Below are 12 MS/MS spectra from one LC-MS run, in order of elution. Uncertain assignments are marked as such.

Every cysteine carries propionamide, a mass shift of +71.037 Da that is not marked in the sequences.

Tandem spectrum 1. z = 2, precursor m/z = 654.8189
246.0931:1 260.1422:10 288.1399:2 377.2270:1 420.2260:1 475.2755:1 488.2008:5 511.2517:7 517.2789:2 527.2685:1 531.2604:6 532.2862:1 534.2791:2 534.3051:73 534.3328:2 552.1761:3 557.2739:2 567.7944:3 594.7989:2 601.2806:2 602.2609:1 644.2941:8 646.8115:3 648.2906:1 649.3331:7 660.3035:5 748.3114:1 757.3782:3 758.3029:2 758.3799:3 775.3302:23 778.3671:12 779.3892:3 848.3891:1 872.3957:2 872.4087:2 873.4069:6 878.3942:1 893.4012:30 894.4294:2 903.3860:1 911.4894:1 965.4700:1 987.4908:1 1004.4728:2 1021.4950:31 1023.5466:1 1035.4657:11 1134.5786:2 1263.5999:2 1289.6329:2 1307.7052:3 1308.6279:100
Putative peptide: CLKDEDPYVR [99%]
Share of listed intensity explained: 80%; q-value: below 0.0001; Precursor neutral mass: 1307.623 Da
Fragment annotation: {"1308.6279": "precursor", "534.3051": "y4", "1021.4950": "y8", "893.4012": "y7", "775.3302": "b6", "778.3671": "y6", "260.1422": "a2", "511.2517": "y8++", "649.3331": "y5", "531.2604": "b4", "660.3035": "b5", "488.2008": "int. KDED", "567.7944": "y9++", "1134.5786": "y9", "1004.4728": "y8-NH3", "288.1399": "b2", "758.3029": "b6-NH3", "517.2789": "y4-NH3", "420.2260": "y3-NH3"}

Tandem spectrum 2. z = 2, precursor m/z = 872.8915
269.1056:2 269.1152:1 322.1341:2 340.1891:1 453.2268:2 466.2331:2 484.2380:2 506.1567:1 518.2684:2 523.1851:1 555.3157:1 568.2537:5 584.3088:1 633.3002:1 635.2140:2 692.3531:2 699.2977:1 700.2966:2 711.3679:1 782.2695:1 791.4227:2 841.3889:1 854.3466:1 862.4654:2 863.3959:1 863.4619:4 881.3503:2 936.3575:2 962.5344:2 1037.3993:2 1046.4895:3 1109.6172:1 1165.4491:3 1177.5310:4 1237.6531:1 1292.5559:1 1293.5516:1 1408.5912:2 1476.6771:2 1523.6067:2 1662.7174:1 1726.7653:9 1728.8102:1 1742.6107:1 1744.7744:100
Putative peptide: HMALDMGNEIDTQNR [90%]
Share of listed intensity explained: 67%; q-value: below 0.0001; Precursor neutral mass: 1743.768 Da
Fragment annotation: {"1744.7744": "precursor", "568.2537": "b5", "1177.5310": "y10", "1046.4895": "y9", "269.1056": "b2", "453.2268": "b4", "518.2684": "y4", "322.1341": "b3-H2O", "1476.6771": "y13", "633.3002": "y5", "1293.5516": "y11 isotope", "699.2977": "b6", "1292.5559": "y11"}

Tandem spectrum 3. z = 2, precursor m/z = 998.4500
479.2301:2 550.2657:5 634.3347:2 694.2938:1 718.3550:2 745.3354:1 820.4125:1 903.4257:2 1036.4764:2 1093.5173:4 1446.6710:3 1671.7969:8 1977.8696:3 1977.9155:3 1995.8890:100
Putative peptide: YTVQDESHSEWVSCVR [60%] or something unlisted [40%]
Precursor neutral mass: 1994.885 Da
Fragment annotation: {"1995.8890": "precursor", "634.3347": "y5", "1036.4764": "y8", "820.4125": "y6"}

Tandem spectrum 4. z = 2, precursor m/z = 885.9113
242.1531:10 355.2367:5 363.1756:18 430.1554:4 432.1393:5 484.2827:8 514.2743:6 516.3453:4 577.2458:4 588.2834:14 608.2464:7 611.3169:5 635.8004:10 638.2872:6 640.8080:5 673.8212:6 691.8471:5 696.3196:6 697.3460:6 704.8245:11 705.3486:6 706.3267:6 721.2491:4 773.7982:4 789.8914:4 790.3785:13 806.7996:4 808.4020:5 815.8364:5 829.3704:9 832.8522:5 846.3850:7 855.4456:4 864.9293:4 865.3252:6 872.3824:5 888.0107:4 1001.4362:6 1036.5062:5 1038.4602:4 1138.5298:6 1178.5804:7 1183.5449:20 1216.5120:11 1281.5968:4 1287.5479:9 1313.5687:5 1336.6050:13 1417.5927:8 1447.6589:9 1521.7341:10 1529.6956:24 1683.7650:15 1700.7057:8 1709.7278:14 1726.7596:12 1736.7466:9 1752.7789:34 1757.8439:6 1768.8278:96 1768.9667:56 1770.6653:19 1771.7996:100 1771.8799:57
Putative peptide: IQLEASEQHM(ox)PQLGC [99%]
Share of listed intensity explained: 21%; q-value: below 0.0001; Precursor neutral mass: 1769.808 Da
Fragment annotation: {"1529.6956": "y13", "1183.5449": "b10", "363.1756": "y3", "588.2834": "y5", "704.8245": "b12++", "1216.5120": "y10", "242.1531": "b2", "1521.7341": "b13", "1287.5479": "y11", "829.3704": "y14++", "484.2827": "b4", "696.3196": "b12-NH3++", "355.2367": "b3", "872.3824": "y7", "640.8080": "b11++", "1036.5062": "b9", "789.8914": "b14++"}

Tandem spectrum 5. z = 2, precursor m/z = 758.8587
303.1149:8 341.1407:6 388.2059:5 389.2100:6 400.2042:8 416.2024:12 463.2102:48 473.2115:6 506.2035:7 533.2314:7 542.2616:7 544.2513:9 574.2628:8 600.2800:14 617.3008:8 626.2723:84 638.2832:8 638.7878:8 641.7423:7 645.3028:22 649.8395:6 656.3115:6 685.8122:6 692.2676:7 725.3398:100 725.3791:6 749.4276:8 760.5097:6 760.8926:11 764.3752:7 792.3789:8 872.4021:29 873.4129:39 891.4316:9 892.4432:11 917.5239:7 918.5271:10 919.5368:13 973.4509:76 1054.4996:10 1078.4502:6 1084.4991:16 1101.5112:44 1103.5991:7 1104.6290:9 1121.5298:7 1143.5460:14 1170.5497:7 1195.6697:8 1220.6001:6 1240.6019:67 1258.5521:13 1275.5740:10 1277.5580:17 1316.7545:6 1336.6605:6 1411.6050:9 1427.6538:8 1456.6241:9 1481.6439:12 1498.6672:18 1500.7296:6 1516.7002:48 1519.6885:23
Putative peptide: YIGEYVDGRMEGK [65%] or something unlisted [35%]
Precursor neutral mass: 1515.703 Da
Fragment annotation: {"725.3398": "b6", "626.2723": "b5", "463.2102": "b4", "1516.7002": "precursor", "873.4129": "y8-H2O", "1054.4996": "y9", "891.4316": "y8", "792.3789": "y7", "685.8122": "b12++"}

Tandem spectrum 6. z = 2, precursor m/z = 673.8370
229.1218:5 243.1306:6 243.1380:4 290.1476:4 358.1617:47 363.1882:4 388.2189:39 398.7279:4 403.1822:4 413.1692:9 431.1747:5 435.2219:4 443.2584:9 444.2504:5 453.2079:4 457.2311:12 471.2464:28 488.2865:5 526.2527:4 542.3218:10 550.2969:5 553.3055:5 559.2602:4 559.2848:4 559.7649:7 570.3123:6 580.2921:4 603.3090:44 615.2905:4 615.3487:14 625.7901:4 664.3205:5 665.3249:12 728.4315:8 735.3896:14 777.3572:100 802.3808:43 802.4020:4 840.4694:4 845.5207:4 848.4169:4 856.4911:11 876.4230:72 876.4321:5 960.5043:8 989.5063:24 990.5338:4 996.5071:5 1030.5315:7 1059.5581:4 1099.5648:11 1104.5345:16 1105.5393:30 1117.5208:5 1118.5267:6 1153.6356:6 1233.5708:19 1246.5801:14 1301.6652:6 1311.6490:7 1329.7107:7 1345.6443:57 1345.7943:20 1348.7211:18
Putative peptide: LEDLVCDVVDR [99%]
Share of listed intensity explained: 46%; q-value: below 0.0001; Precursor neutral mass: 1345.659 Da
Fragment annotation: {"777.3572": "y6", "876.4230": "y7", "358.1617": "b3", "603.3090": "y5", "471.2464": "b4", "989.5063": "y8", "1233.5708": "y10", "1104.5345": "y9", "457.2311": "int. EDLV", "665.3249": "precursor-NH3++", "542.3218": "a5", "570.3123": "b5", "243.1306": "b2", "488.2865": "y4", "290.1476": "y2"}

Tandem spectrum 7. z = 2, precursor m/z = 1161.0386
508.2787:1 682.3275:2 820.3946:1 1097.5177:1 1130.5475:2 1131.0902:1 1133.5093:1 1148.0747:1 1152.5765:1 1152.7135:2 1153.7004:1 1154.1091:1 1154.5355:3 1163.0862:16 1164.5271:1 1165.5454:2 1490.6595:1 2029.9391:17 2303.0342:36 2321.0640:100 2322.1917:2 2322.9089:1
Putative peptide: QYPWGTVQVENEAHCDFVK [60%] or something unlisted [40%]
Precursor neutral mass: 2320.063 Da
Fragment annotation: {"2321.0640": "precursor", "2029.9391": "y17", "682.3275": "y5", "508.2787": "y4", "820.3946": "b14++", "1133.5093": "y9"}

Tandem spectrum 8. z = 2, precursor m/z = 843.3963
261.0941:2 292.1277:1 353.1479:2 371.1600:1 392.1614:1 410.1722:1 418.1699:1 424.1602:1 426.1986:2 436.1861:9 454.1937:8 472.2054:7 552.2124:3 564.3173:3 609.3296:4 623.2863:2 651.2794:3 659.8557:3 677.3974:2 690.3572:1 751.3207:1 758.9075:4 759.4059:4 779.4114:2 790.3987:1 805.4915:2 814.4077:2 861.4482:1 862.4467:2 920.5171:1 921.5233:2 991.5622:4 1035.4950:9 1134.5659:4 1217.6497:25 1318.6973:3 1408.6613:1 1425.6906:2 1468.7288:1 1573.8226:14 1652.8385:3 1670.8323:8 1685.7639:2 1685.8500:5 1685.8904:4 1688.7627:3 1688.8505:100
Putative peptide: MEYQVCAADMNVLK [90%]
Share of listed intensity explained: 11%; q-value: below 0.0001; Precursor neutral mass: 1684.778 Da
Fragment annotation: {"1035.4950": "y9", "1134.5659": "y10", "651.2794": "b5", "552.2124": "b4", "1425.6906": "y12", "1685.7639": "precursor", "261.0941": "b2", "623.2863": "a5", "861.4482": "y8", "424.1602": "b3", "1408.6613": "y12-NH3"}

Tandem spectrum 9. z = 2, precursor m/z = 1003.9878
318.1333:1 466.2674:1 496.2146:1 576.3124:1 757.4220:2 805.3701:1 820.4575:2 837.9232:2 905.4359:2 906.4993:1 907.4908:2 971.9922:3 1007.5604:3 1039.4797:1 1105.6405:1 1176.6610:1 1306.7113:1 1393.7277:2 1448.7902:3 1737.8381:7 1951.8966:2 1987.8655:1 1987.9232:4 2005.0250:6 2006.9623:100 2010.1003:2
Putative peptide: TPAPVQM(ox)NLYATWEVDR [90%]
Share of listed intensity explained: 74%; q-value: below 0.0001; Precursor neutral mass: 2005.961 Da
Fragment annotation: {"2006.9623": "precursor", "1737.8381": "y14", "971.9922": "precursor-CH4SO++", "805.3701": "y6", "576.3124": "b6-H2O", "1039.4797": "y8", "466.2674": "b5"}

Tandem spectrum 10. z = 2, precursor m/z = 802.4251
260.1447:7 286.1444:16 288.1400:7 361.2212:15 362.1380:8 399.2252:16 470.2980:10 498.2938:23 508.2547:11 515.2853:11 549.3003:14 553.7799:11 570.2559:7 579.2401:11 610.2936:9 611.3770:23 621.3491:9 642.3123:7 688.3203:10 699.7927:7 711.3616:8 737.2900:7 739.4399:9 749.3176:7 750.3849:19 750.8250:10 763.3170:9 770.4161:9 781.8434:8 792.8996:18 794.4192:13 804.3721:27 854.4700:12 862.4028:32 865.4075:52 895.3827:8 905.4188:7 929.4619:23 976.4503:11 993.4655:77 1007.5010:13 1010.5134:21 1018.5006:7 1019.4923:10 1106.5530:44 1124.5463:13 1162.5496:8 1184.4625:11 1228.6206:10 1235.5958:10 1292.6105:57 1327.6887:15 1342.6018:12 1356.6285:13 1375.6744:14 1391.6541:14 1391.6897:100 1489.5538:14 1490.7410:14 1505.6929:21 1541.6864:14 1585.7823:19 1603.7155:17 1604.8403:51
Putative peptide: LVVGELQDELM(ox)SVR [99%]
Share of listed intensity explained: 49%; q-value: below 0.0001; Precursor neutral mass: 1602.836 Da
Fragment annotation: {"1391.6897": "y12", "993.4655": "y8", "1292.6105": "y11", "865.4075": "y7", "1106.5530": "y9", "611.3770": "b6", "498.2938": "b5", "750.3849": "y6", "399.2252": "int. VGEL", "1327.6887": "y12-CH4SO", "361.2212": "y3", "1490.7410": "y13", "854.4700": "b8", "508.2547": "y4", "976.4503": "y8-NH3", "553.7799": "y9++", "1228.6206": "y11-CH4SO", "1235.5958": "y10", "470.2980": "a5", "621.3491": "y5", "739.4399": "b7"}

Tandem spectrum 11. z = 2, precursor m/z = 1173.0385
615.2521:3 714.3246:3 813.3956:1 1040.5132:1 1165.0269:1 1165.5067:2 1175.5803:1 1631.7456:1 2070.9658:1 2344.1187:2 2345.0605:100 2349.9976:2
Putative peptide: (pyro)-QYPWGVVQVENENHCDFVK [90%]
Share of listed intensity explained: 94%; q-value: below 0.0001; Precursor neutral mass: 2344.062 Da
Fragment annotation: {"2345.0605": "precursor", "714.3246": "b6", "615.2521": "b5", "1631.7456": "y13", "1040.5132": "b9", "813.3956": "b7", "2070.9658": "y17"}

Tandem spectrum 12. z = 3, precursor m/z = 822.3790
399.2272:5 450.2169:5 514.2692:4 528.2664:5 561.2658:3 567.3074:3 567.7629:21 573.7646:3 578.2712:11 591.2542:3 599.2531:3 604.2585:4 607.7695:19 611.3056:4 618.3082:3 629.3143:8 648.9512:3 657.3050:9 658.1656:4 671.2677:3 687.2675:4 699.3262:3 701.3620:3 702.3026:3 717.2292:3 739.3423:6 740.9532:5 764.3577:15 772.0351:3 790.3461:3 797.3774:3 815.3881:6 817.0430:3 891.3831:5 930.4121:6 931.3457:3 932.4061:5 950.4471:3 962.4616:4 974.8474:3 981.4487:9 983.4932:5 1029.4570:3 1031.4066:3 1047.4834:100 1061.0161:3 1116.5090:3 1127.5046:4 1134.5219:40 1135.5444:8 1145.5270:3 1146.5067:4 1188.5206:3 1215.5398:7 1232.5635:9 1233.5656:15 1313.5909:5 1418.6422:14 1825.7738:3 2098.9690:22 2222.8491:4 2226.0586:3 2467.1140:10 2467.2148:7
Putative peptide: VAIDETWDSQSVSPWWQQM(ox)R [99%]
Share of listed intensity explained: 60%; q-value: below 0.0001; Precursor neutral mass: 2464.115 Da
Fragment annotation: {"1047.4834": "y7", "1134.5219": "y8", "567.7629": "y8++", "764.3577": "y5", "1233.5656": "y9", "1418.6422": "b13", "578.2712": "y4", "1232.5635": "b11", "629.3143": "b6", "1215.5398": "b11-NH3", "815.3881": "b7", "930.4121": "b8", "1313.5909": "b12-H2O", "528.2664": "b5", "983.4932": "y7-CH4SO", "450.2169": "y3", "399.2272": "b4", "611.3056": "b6-H2O", "1127.5046": "b10-H2O", "797.3774": "b7-H2O", "1116.5090": "y8-H2O", "1145.5270": "b10", "950.4471": "y6"}

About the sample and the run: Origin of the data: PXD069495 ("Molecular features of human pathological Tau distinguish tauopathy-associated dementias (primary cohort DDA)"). Species sampled: Homo sapiens. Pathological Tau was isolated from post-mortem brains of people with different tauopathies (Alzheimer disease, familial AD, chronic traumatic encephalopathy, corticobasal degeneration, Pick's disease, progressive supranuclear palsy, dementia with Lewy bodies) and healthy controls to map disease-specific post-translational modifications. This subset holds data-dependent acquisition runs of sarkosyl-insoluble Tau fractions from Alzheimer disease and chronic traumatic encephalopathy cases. Recorded for this sample: material: cerebral cortex; clinical group: chronic traumatic encephalopathy; extract: sarkosyl-insoluble fraction. Protease: trypsin. The measurements were made on timsTOF Pro.